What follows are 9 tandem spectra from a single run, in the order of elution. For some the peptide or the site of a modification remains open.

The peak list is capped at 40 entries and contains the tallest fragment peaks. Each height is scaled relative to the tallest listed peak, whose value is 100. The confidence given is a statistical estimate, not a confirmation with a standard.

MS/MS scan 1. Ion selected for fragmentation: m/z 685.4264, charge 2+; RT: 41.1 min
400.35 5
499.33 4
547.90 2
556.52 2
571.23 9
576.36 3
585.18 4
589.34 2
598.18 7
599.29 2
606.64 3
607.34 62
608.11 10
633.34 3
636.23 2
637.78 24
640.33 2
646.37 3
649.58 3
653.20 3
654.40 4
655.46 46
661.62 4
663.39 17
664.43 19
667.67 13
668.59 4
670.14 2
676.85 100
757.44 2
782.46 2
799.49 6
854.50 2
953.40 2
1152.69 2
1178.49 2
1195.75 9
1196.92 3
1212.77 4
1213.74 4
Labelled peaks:
* 571.23 = y5
* 400.35 = b2 +(+229.16)-GL
* 499.33 = b3 +V
* 799.49 = b6 +GSR
* 1195.75 = b10
* 854.50 = y8-17
* 782.46 = b6-17
* 676.85 = precursor-18^2+
* 1196.92 = b10 isotope
Peptide call: (+229.16)-GLVGSRPVVTR
P(correct): 99%
Close rivals: none found
Chemical formula: C57[13C]4H109N18[15N]O16
Calculated mass: 1368.8404 Da
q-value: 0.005

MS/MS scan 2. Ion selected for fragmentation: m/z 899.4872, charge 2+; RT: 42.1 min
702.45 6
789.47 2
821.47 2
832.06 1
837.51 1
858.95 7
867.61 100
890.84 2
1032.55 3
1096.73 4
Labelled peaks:
* 1096.73 = y9
* 702.45 = b2 +(+229.16)-K(+229.16)D
* 789.47 = b3 +S
Peptide call: (+229.16)-K(+229.16)DSGFQM(+15.99)NQLR
P(correct): 60%
Close rivals: none found

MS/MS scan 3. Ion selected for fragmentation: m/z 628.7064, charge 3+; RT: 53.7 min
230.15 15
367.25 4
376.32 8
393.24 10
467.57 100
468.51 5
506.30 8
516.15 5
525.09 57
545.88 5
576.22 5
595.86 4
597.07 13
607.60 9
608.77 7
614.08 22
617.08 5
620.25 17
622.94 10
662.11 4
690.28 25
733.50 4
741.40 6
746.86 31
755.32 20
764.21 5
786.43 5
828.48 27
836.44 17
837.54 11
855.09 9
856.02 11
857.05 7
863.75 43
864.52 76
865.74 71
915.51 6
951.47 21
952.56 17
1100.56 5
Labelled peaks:
* 376.32 = y1 +K(+229.16)
* 733.50 = y2 +K(+229.16)
* 367.25 = y2^2+
* 525.09 = y5^2+ +DTV
* 690.28 = y9^2+
* 746.86 = y10^2+ +L
* 393.24 = b1 +(+229.16)-Y
* 506.30 = b2 +L
* 620.25 = b4 +GG
* 836.44 = b6 +TD
* 951.47 = b7 +D
* 576.22 = b9^2+ +TV
* 755.32 = b10^2+ +K(+229.16)
* 467.57 = y4^2+ or b7-18^2+
* 622.94 = precursor-18^3+
* 837.54 = b6 isotope
Peptide call: (+229.16)-YLGGTDDTVK(+229.16)K(+229.16)
P(correct): 99%
Close rivals: none found
Chemical formula: C76[13C]12H145N16[15N]3O25
Calculated mass: 1883.0973 Da
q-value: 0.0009

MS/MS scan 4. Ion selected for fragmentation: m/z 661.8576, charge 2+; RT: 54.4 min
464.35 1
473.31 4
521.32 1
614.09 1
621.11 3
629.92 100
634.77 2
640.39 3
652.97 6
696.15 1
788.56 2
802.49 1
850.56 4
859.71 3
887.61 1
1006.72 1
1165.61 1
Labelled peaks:
* 464.35 = b2 +(+229.16)-SF
* 788.56 = b6
* 887.61 = b7 +V
* 652.97 = precursor-18^2+
Peptide call: (+229.16)-SFGPAVVM(+15.99)NR
P(correct): 90%
Close rivals: none found
Chemical formula: C55[13C]4H96N15[15N]O16S
Calculated mass: 1321.7015 Da
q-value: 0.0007

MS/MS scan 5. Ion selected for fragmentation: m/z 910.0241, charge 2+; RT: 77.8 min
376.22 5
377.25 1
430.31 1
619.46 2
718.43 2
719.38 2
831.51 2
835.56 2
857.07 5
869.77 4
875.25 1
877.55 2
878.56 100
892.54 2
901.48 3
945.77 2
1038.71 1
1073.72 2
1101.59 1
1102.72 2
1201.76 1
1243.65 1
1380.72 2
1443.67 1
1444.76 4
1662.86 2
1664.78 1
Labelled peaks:
* 376.22 = y1 +K(+229.16)
* 619.46 = y3 +QD
* 718.43 = y4 +V
* 831.51 = y5 +I
* 1101.59 = b8
* 1443.67 = b11 +VQD
* 377.25 = y1 isotope
Peptide call: (+229.16)-AEM(+15.99)GIQLIVQDK(+229.16)
P(correct): 90%
Close rivals: none found
Chemical formula: C74[13C]8H141N17[15N]2O24S
Calculated mass: 1818.0327 Da
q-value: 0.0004

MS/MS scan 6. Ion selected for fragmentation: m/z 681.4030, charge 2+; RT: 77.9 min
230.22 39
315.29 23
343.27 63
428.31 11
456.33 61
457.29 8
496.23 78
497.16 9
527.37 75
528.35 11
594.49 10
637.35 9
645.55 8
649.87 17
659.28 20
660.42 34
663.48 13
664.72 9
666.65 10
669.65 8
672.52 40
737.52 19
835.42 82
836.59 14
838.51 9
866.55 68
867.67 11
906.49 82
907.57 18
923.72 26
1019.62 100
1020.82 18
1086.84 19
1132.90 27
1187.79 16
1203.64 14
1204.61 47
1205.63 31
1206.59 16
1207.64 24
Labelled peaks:
* 496.23 = y4
* 835.42 = y7 +PLE
* 906.49 = y8 +A
* 1019.62 = y9 +I
* 343.27 = b1 +(+229.16)-L
* 456.33 = b2 +I
* 527.37 = b3 +A
* 737.52 = b5 +PL
* 866.55 = b6 +E
* 923.72 = b7 +G
* 1187.79 = b9 +YT
* 315.29 = a1
* 428.31 = a2
* 672.52 = precursor-18^2+
* 457.29 = b2 isotope
* 497.16 = y4 isotope
* 528.35 = b3 isotope
* 836.59 = y7 isotope
* 867.67 = b6 isotope
* 907.57 = y8 isotope
* 1020.82 = y9 isotope
Peptide call: (+229.16)-LIAPLEGYTR
P(correct): 99%
Close rivals: none found
Chemical formula: C60[13C]4H105N14[15N]O17
Calculated mass: 1360.7917 Da
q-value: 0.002

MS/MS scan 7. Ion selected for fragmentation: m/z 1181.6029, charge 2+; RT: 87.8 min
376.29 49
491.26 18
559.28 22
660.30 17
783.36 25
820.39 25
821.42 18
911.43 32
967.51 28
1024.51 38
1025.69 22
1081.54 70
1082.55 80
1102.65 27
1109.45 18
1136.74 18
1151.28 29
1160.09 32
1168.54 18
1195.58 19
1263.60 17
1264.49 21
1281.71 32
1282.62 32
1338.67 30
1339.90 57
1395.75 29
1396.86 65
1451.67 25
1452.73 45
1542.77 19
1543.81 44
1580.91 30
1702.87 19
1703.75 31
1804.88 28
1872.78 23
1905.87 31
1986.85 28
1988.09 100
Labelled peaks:
* 376.29 = y1 +K(+229.16)
* 491.26 = y2 +D
* 783.36 = y4 +YE
* 911.43 = y5 +Q
* 1281.71 = y9
* 1395.75 = y11 +GG
* 1542.77 = y12 +F
* 1702.87 = y13 +C(+57.02)
* 559.28 = b3 +(+229.16)-DIT
* 660.30 = b4 +T
* 820.39 = b5 +C(+57.02)
* 967.51 = b6 +F
* 1168.54 = b9 +GGS
* 1451.67 = b12 +LGI
* 1986.85 = b16
* 1263.60 = b10-18
* 1024.51 = y6 or b7
* 1081.54 = y7 or b8
* 1338.67 = y10 or b11
* 1282.62 = y9 isotope
Peptide call: (+229.16)-DITTC(+57.02)FGGSLGIQYEDK(+229.16)
P(correct): 99%
Close rivals: none found
Chemical formula: C98[13C]8H166N22[15N]2O34S
Calculated mass: 2361.1928 Da
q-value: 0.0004

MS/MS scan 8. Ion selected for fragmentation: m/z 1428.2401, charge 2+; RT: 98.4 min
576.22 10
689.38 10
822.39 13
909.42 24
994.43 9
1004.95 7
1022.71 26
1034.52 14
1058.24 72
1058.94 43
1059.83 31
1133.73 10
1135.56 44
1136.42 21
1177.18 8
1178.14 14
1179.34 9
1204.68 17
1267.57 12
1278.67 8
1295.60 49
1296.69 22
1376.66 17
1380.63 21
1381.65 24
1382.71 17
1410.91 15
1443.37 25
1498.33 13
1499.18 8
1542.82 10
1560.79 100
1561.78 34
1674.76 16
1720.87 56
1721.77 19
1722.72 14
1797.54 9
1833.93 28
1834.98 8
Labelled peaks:
* 576.22 = y3 +SLK(+229.16)
* 689.38 = y4 +L
* 1034.52 = y7 +SEE
* 1133.73 = y8 +V
* 1376.66 = y11 +GGE
* 1560.79 = y13 +PS
* 1720.87 = y14 +C(+57.02)
* 1833.93 = y15 +L
* 822.39 = b5
* 909.42 = b6 +S
* 1135.56 = b8 +LL
* 1295.60 = b9 +C(+57.02)
* 1542.82 = y13-18
* 1278.67 = b9-17
* 994.43 = a7
* 1267.57 = a9
* 1136.42 = b8 isotope
* 1296.69 = b9 isotope
* 1561.78 = y13 isotope
* 1721.77 = y14 isotope
* 1834.98 = y15 isotope
Peptide call: (+229.16)-ETTFNSLLC(+57.02)PSGGEVSEELSLK(+229.16)
P(correct): 90%
Close rivals: none found
Chemical formula: C118[13C]8H205N27[15N]2O43S
Calculated mass: 2854.4676 Da
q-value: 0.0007

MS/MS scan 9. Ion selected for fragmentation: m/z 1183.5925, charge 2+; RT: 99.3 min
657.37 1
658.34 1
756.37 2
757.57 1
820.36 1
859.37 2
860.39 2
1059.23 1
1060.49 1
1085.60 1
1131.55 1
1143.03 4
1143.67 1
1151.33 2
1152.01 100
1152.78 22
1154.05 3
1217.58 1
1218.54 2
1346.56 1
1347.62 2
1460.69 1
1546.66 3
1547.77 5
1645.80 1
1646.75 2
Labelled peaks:
* 859.37 = y7
* 1546.66 = y14
* 820.36 = b6
* 1131.55 = b9-18
* 1218.54 = b10-18
Peptide call: (+229.16)-M(+15.99)GSSLVSIESAAESSFLSYR
P(correct): 90%
Close rivals: none found
Chemical formula: C99[13C]4H165N24[15N]O36S
Calculated mass: 2365.1674 Da
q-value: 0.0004

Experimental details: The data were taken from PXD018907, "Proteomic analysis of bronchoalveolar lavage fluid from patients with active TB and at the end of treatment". The sample is from Homo sapiens. Digestion was done with trypsin. The spectra come from Orbitrap Fusion Lumos, and fragmentation was by CID. Fragments were measured at unit resolution, so match them within 0.5 m/z.